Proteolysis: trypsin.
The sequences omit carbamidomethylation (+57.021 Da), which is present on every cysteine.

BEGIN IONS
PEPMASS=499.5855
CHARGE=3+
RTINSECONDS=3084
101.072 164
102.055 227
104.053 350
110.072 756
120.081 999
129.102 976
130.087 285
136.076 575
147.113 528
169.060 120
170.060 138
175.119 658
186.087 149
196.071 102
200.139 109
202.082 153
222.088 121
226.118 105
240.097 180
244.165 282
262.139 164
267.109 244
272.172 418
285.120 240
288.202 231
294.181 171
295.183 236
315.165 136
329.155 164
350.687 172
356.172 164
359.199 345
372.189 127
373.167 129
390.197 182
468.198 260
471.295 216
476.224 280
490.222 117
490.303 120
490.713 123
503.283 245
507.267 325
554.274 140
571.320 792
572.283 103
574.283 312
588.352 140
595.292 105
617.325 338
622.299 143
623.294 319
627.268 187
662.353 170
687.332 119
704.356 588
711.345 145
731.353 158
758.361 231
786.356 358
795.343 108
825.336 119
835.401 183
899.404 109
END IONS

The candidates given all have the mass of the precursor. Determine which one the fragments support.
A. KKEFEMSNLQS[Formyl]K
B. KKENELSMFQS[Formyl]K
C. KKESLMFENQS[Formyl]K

(A)
Matched b and y ions stand at 10 for A, 6 for B and 6 for C.

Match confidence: 0.90
Fragment matches: 101.072 (immonium Q), 102.055 (immonium E), 104.053 (immonium M), 120.081 (immonium F), 129.102 (b2^2), 130.087 (y1-NH3), 147.113 (y1), 262.139 (y2), 315.165 (SNL internal), 372.189 (y3-H2O), 373.167 (y3-NH3), 390.197 (y3), 503.283 (y4), 554.274 (b9^2), 617.325 (y5), 662.353 (b5), 687.332 (y6-NH3), 704.356 (y6), 835.401 (y7)